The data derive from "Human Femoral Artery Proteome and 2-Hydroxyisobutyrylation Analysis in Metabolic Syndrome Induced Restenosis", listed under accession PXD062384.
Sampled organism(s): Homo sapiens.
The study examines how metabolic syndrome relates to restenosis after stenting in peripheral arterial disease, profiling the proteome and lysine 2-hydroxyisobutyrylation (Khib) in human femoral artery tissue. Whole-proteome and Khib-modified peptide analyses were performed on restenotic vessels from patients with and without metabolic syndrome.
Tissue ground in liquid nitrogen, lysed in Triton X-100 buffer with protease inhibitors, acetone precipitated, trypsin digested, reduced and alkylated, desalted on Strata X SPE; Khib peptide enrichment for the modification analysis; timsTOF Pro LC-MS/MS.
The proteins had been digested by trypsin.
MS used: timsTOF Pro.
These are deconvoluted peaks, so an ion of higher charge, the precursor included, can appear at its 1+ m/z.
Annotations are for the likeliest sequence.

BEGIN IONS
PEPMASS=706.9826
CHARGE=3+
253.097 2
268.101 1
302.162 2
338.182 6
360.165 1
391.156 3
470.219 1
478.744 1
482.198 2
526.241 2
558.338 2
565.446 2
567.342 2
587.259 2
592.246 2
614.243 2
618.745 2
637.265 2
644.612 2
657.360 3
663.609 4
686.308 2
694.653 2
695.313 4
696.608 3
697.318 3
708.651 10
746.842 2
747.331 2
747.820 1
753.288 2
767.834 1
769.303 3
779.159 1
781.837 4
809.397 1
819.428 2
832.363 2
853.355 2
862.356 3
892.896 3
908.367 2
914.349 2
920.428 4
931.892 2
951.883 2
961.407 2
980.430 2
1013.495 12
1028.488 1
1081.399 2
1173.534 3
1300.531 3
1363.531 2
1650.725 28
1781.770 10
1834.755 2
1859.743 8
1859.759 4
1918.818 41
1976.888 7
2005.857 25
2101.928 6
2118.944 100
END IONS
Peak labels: 819.428 is y6, 478.744 is y7^2+ +H, 1013.495 is y8 +G, 1173.534 is y9 +C[Carbamidomethyl], 587.259 is y9^2+, 746.842 is y12^2+ +STM, 1650.725 is y14 +GT, 1781.770 is y15 +M, 1918.818 is y16 +H, 2005.857 is y17 +S, 338.182 is b3 +ISH, 526.241 is b5 +MG, 1300.531 is b12, 781.837 is b14^2+ +YV, 1859.743 is b16 +C[Carbamidomethyl]H, 2118.944 is parent
Best candidate: ISHMGTSTMC[Carbamidomethyl]GHYVC[Carbamidomethyl]HIK (confidence 0.99)
Mods: carbamidomethylation on C10 and carbamidomethylation on C15; Calculated monoisotopic mass: 2117.9267 Da; Precursor error: -0.4 ppm; Bonds covered: 12 of 17; Protein: Ubiquitin carboxyl-terminal hydrolase 5 (USP5, P45974); Species: Homo sapiens; Observed mass: 2117.926 Da; Stretches of unproven order: S7-M9, Y13-V14, C15-H16, I17-K18